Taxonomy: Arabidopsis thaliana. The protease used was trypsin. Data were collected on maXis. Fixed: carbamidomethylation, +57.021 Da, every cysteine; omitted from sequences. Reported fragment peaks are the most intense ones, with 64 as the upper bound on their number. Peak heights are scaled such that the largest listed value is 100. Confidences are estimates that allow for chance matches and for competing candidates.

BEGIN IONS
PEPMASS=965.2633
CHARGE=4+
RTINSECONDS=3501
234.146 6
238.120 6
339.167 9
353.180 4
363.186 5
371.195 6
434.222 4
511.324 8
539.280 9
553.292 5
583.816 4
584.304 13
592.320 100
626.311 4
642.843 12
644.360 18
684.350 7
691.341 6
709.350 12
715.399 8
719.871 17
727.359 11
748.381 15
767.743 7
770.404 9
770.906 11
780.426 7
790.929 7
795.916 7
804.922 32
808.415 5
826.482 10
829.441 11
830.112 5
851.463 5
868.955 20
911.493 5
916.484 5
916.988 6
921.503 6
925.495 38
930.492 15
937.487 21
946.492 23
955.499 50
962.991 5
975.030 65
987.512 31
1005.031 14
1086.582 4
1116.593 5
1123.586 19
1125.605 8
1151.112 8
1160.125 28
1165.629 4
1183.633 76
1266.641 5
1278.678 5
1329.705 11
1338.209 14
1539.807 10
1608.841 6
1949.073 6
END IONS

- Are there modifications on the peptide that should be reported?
  No reportable modification.

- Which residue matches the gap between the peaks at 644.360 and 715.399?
  Measured gap 71.039 versus residue mass 71.037: a match to alanine (A).

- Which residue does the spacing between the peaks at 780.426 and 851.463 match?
  The interval measures 71.037 and matches alanine (A), residue mass 71.037.

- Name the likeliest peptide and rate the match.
  KEPSAAPVAASNPFAGIQLVPTTAPASTPVGTNAPLAESK
Confidence in the match: 0.99

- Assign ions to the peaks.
  - 234.146: y2
- 363.186: y3
- 371.195: internal-PTTA
- 434.222: y4
- 539.280: internal-PTTAPA
- 553.292: b12-H2O^2
- 584.304: b6
- 592.320: y12^2
- 642.843: y13^2
- 644.360: y6
- 684.350: b14^2
- 715.399: y7
- 719.871: b15^2
- 748.381: b16^2
- 770.404: y16^2
- 770.906: y16^2 13C
- 780.426: b8
- 795.916: b17-H2O^2
- 804.922: b17^2
- 829.441: y8
- 851.463: b9
- 868.955: b18^2
- 916.484: b19-H2O^2
- 916.988: b19-NH3^2
- 925.495: b19^2
- 930.492: y9
- 946.492: y20-H2O^2
- 955.499: y20^2
- 975.030: b20^2
- 987.512: y10
- 1005.031: y21^2
- 1086.582: y11
- 1116.593: y23-H2O^2
- 1123.586: b12
- 1125.605: y23^2
- 1151.112: b24-H2O^2
- 1160.125: b24^2
- 1165.629: y12-H2O
- 1183.633: y12
- 1278.678: b27-H2O^2
- 1329.705: b28-NH3^2
- 1338.209: b28^2
- 1539.807: y16
- 1608.841: b17